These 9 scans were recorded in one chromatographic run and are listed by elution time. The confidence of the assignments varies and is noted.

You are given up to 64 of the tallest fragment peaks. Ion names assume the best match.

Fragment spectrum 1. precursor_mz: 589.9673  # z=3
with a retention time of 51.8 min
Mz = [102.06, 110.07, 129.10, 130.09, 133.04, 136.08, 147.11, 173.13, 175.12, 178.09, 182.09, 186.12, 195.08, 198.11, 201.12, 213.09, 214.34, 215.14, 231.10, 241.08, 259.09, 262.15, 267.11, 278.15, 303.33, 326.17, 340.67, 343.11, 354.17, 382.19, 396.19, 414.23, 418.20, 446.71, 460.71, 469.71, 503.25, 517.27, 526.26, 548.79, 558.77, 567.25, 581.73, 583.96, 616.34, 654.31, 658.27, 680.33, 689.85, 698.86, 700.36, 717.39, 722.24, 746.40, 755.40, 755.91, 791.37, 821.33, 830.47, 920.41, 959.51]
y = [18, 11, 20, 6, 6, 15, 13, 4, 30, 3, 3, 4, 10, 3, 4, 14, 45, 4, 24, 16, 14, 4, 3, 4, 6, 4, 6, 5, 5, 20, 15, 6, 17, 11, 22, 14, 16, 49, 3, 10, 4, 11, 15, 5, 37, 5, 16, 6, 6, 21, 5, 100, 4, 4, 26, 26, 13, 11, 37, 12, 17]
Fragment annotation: nothing assigned
Proposed sequence: no peptide assigned

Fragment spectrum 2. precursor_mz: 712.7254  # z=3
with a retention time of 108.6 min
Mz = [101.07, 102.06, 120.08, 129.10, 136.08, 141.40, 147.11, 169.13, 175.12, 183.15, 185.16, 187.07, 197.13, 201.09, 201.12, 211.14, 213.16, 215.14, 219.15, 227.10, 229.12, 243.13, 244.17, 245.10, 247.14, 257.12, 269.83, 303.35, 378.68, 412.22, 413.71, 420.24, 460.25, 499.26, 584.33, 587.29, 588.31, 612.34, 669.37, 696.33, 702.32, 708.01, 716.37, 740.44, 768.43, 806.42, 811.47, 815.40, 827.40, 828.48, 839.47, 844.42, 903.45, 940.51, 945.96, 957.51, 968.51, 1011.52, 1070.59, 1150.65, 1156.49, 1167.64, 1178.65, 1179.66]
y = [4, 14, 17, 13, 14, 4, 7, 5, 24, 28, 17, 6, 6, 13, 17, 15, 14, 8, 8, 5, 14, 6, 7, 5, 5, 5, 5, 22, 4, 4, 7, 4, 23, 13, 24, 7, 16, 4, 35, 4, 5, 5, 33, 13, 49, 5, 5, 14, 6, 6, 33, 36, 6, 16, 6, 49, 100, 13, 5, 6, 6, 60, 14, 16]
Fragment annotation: y1 175.12, y4 460.25, y5 588.31, y6 716.37, y7 844.42, y8 957.51, y9 1070.59, y10 1167.64, y10(2+) 584.33, b4 499.26, b5 612.34, b6 669.37, b7 768.43, b8 839.47, b8(2+) 420.24, b9 968.51, b11 1178.65, y7-NH3 827.40, y7-H2O(2+) 413.71, b2-NH3(2+) 120.08, a7 740.44, a8 811.47, a11 1150.65, internal PI-CO 183.15, internal AE 201.09, internal LD-CO 201.12, internal PI 211.14, internal EL-CO 215.14, internal EP 227.10, internal LD 229.12, internal EL 243.13, internal QQ 257.12, imm Q 101.07, imm E 102.06, b11 isotope 1179.66
Proposed sequence: RVNELGVAEPIIQQQGLDR selected as M+1, 99%
PTMs: none | Elemental formula: C91H155N29O30

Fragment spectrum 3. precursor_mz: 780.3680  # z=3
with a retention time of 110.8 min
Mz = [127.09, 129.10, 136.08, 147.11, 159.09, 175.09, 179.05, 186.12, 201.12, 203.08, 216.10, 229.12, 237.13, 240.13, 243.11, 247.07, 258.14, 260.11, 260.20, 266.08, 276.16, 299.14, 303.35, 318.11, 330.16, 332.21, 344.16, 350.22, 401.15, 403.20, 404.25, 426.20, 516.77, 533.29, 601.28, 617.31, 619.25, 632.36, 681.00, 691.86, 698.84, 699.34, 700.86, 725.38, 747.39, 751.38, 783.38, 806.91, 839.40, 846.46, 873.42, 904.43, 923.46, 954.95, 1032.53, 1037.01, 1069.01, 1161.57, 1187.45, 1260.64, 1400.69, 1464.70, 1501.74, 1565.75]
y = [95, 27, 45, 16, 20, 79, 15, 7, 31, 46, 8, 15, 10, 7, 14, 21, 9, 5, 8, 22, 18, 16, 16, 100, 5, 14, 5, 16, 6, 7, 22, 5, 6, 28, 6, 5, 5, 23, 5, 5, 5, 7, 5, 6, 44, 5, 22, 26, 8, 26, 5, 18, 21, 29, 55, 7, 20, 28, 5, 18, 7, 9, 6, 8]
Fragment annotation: y1 147.11, y2 276.16, y3 404.25, y4 533.29, y5 632.36, y6 747.39, y7 846.46, y8 1032.53, y8(2+) 516.77, y9 1161.57, y10 1260.64, b2 203.08, y1-H2O 129.10, y2-H2O 258.14, a2 175.09, internal LTN(deam) 330.16, imm W 159.09
Proposed sequence: AMELTN(deam)QTGMVEWVDVEKEK selected as M+1, 80%; alternatively AMELTNQ(deam)TGMVEWVDVEKEK selected as M+1, 10%

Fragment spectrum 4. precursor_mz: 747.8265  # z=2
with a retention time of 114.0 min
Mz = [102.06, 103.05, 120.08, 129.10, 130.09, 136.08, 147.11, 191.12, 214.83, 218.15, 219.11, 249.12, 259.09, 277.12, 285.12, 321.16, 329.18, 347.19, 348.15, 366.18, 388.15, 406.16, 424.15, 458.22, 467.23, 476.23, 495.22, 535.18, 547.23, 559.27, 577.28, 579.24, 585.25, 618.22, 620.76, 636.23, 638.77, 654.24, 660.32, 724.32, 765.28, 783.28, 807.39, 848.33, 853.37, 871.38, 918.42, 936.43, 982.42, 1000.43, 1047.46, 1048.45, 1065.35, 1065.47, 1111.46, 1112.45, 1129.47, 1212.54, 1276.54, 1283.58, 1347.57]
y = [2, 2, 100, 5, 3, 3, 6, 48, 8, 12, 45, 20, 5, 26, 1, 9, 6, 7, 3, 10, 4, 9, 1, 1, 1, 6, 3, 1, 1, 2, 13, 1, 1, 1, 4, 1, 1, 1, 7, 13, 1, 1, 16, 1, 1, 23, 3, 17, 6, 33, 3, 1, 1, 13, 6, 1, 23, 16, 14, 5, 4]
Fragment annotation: nothing assigned
Proposed sequence: unknown

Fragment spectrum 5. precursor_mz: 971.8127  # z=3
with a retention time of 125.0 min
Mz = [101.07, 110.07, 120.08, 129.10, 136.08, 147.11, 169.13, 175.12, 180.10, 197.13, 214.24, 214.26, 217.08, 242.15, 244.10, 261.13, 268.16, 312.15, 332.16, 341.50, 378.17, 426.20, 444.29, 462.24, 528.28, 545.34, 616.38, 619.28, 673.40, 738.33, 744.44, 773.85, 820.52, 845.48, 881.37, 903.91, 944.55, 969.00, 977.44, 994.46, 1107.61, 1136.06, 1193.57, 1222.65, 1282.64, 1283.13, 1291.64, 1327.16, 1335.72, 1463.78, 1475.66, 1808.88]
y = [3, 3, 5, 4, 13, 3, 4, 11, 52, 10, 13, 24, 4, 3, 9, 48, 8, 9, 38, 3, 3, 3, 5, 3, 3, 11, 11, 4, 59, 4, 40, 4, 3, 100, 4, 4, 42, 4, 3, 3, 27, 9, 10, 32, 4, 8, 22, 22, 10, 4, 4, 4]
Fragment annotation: y1 175.12, y4 444.29, y5 545.34, y6 616.38, y7 673.40, y8 744.44, y9 845.48, y10 944.55, b2 261.13, b3 332.16, b5 528.28, y24-NH3(2+) 1282.64, b2-CH4SO 197.13, b3-CH4SO 268.16, internal TD 217.08, internal QL 242.15, internal PVD 312.15, imm Q 101.07, imm F 120.08, imm Y 136.08, y24-NH3(2+) isotope 1283.13
Proposed sequence: IM(ox)APVDN(deam)GYKTDEQLEFVTAGATGLVR selected as M+1, 50%; alternatively IM(ox)APVDNGYKTDEQ(deam)LEFVTAGATGLVR selected as M+1, 30%; alternatively IM(ox)APVDNGYKTDEQLEFVTAGATGLVR selected as M+2, 10%

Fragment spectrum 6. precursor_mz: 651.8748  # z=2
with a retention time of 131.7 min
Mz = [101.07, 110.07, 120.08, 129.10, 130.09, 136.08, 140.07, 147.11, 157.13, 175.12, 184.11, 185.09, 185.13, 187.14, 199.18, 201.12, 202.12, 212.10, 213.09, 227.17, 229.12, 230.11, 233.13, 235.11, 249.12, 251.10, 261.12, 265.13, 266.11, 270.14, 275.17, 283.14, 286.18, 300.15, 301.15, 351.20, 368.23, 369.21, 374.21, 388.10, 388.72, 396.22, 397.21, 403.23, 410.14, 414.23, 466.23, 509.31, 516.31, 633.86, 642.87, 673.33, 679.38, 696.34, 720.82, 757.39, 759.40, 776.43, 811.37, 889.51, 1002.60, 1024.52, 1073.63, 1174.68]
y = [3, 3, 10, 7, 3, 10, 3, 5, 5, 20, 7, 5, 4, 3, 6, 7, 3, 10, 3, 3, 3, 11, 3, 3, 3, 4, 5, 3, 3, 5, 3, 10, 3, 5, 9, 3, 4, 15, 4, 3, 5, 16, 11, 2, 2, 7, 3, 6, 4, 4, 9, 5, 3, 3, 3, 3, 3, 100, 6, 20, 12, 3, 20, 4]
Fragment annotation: nothing assigned
Proposed sequence: unknown

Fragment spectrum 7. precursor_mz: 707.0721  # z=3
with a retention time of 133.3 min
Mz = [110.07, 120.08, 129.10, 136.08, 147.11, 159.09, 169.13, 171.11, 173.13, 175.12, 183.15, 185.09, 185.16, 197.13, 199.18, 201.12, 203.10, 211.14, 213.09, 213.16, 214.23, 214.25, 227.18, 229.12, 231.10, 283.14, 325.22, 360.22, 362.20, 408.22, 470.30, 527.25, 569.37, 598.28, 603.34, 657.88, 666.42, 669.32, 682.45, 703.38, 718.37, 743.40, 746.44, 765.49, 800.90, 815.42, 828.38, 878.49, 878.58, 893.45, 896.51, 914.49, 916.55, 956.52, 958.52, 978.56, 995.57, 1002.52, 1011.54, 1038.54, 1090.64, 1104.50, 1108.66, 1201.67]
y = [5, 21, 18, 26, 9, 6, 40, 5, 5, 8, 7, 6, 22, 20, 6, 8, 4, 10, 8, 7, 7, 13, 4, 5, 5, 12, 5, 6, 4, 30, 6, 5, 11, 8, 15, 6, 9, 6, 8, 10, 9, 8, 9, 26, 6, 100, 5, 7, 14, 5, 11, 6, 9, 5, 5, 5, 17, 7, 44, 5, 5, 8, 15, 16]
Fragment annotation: nothing assigned
Proposed sequence: unknown

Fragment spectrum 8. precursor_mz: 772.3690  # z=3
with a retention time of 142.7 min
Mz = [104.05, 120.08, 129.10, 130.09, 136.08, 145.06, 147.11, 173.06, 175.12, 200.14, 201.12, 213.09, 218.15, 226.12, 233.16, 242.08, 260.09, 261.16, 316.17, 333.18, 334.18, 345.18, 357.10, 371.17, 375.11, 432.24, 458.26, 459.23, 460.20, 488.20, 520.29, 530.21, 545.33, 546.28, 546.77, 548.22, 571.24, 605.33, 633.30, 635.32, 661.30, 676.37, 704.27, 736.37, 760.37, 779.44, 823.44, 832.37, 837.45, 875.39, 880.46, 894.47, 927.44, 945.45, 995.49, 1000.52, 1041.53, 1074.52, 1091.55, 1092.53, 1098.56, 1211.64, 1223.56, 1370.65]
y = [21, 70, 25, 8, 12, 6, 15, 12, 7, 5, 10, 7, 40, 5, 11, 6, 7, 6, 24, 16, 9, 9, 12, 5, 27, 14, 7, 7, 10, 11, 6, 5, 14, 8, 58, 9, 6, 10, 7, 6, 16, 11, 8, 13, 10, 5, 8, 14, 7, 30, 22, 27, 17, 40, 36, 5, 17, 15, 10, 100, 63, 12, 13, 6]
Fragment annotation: y1 147.11, y2 218.15, y3 333.18, y4 432.24, y5 545.33, y6 676.37, y7 823.44, y8 880.46, y9 995.49, y12 1370.65, b2 173.06, b3 260.09, b4 375.11, b5 488.20, b7 704.27, b8 832.37, b9 945.45, b11 1223.56, y1-H2O 129.10, y1-NH3 130.09, y2-H2O 200.14, y2-NH3 201.12, b3-H2O 242.08, b4-H2O 357.10, b6-H2O 571.24, b9-H2O 927.44, a2 145.06, a5 460.20, internal PN(deam) 213.09, internal LF-CO 233.16, internal LF 261.16, internal TDK 345.18, internal ITDK 458.26, internal MIVD 459.23, internal KLFM 520.29, internal PN(deam)GFM 548.22, internal PN(deam)GFMI 661.30, imm M 104.05, imm F 120.08
Proposed sequence: DGSDITDKLFMPN(deam)GFMIVDAK, 90%
PTMs: deamidation on N13 | Elemental formula: C102H159N23O34S2 | Mass error: -0.4 ppm

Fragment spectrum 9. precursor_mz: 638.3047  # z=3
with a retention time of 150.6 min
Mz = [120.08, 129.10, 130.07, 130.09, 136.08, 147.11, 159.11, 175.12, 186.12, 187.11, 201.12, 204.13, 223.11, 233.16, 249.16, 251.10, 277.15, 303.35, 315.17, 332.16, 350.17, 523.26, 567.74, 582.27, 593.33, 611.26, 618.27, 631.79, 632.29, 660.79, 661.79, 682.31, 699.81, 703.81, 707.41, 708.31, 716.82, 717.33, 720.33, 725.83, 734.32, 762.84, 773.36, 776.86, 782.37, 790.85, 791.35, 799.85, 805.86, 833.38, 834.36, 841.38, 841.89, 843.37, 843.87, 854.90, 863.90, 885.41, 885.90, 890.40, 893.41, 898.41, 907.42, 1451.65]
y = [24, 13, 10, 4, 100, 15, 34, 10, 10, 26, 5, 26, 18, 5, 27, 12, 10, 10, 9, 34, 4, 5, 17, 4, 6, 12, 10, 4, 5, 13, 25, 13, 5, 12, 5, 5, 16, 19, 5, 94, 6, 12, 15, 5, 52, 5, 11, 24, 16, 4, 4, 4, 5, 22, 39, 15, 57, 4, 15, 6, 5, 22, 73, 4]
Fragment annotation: y1 147.11, y2 204.13, y5 593.33, y12(2+) 631.79, y13(2+) 682.31, y14(2+) 725.83, y15(2+) 782.37, y16(2+) 863.90, y17(2+) 907.42, b2 187.11, b3 350.17, y1-H2O 129.10, y1-NH3 130.09, y2-H2O 186.12, y3-H2O 315.17, y14-H2O(2+) 716.82, y15-H2O(2+) 773.36, y16-H2O(2+) 854.90, y17-H2O(2+) 898.41, b3-H2O 332.16, a2 159.11, internal IS 201.12, internal SY-CO 223.11, internal YI-CO 249.16, internal SY 251.10, internal YI 277.15, imm F 120.08, imm Y 136.08, y12(2+) isotope 632.29, y14-H2O(2+) isotope 717.33
Proposed sequence: VSYISTGGGAFLEFLEGK + a calcium ion in place of two protons (+37.947 Da) (site open), 90%

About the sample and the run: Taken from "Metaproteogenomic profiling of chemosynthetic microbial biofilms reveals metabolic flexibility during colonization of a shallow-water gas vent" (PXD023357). Recorded for this sample: organism: microbial mat metagenome (Epsilon- and Gammaproteobacteria); material: filamentous microbial biofilm; setting: shallow-water marine gas vent, about 3 m depth; extract: total protein, Laemmli buffer and urea, in-gel trypsin digest; method: label-free nanoLC-MS/MS, C18, Q Exactive HF, data-dependent acquisition. The peptides come from proteins digested with trypsin.